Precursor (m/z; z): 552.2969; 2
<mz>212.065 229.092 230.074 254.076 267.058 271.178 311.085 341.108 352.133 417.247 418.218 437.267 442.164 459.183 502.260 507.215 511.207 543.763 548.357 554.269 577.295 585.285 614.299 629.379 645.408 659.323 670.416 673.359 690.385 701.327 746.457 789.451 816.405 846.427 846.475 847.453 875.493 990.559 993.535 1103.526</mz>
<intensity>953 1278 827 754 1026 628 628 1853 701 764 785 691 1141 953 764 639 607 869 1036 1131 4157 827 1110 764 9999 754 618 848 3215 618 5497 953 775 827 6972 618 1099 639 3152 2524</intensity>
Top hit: NNETPLFIR, secure
Calculated monoisotopic mass: 1102.5771 Da | Mass error: +1.9 ppm | Bonds covered: 4 of 8 | Species: Flavobacterium johnsoniae | Precursor neutral mass: 1102.579 Da
Fragment assignments: y5 645.408, y6 746.457, b3-NH3 341.108, b2 229.092, b4-NH3 442.164, y7 875.493, y4 548.357, b2-NH3 212.065, b4 459.183, y2-NH3 271.178

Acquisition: Species sampled: Flavobacterium johnsoniae. Recorded for this sample: medium: CYE medium. Digestion protease: trypsin. Analysis was carried out on timsTOF Pro.